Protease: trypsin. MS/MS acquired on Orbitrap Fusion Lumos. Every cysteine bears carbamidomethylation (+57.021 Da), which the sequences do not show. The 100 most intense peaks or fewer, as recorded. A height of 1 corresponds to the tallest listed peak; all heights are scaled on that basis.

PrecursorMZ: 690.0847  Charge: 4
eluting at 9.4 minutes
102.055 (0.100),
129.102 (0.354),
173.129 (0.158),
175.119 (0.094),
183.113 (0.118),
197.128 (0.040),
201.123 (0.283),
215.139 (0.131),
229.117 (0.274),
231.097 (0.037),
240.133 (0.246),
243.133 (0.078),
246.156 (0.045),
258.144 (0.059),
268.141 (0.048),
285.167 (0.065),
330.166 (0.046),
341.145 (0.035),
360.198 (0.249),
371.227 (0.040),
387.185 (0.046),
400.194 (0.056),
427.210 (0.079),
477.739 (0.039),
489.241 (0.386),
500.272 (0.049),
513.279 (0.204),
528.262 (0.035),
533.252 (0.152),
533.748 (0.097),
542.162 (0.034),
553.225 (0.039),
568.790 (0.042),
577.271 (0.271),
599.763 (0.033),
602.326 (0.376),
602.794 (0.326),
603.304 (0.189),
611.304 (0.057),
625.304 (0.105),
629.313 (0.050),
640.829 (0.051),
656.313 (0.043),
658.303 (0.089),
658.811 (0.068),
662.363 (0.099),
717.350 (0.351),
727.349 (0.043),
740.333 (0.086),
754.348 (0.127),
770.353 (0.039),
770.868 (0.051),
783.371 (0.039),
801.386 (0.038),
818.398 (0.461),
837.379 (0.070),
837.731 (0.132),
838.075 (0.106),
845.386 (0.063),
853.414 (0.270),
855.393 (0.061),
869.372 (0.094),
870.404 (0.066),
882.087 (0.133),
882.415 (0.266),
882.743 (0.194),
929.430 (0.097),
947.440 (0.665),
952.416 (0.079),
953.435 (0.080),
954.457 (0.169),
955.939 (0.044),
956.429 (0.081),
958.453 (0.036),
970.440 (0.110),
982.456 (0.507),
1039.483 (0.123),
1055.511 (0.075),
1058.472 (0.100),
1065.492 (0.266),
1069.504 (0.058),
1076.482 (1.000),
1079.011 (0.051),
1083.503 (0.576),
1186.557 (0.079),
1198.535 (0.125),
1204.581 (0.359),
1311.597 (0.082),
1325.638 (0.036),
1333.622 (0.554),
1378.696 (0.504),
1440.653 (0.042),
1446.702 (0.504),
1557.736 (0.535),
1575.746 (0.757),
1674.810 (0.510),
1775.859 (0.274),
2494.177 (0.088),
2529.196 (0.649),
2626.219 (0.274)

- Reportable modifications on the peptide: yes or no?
  Negative.

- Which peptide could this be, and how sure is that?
  #1 LDQRPGGEETVEIEKEETDLENAR [confident]

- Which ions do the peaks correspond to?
  175.119: y1 +R | 246.156: y2 +A | 360.198: y3 +N | 489.241: y4 +E | 602.326: y5 +L | 717.350: y6 +D | 818.398: y7 +T | 947.440: y8 +E | 1076.482: y9 +E | 1204.581: y10 +K | 602.794: y10++ | 1333.622: y11 +E | 1446.702: y12 +I | 1575.746: y13 +E | 1674.810: y14 +V | 1775.859: y15 +T | 2529.196: y22 | 882.087: y23+++ +D | 229.117: b2 +LD | 513.279: b4 +QR | 853.414: b8 | 427.210: b8++ | 982.456: b9 +E | 1083.503: b10 +T | 656.313: b12++ +VE | 929.430: y8-H2O | 1058.472: y9-H2O | 1186.557: y10-H2O | 658.303: y11-H2O++ | 1557.736: y13-H2O | 2626.219: y23-H2O | 1065.492: b10-H2O | 533.252: b10-H2O++ | 1069.504: b19-H2O++ | 201.123: a2 | 954.457: a9 | 1055.511: a10 | 215.139: internal-EI-CO | 231.097: internal-ET | 240.133: internal-EK-H2O | 243.133: internal-EI | 258.144: internal-EK | 285.167: internal-QR | 330.166: internal-ETV | 341.145: internal-PGGE | 371.227: internal-IEK | 387.185: internal-EKE | 400.194: internal-DQR | 500.272: internal-EIEK | 102.055: imm(E) | 658.811: y11-H2O++ iso1 | 882.415: y23+++ iso1 | 882.743: y23+++ iso2

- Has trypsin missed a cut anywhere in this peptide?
  Number missed: 1, directly after K15.

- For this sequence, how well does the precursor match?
  m/z calculated: 690.0848. Resulting error: -0.1 ppm.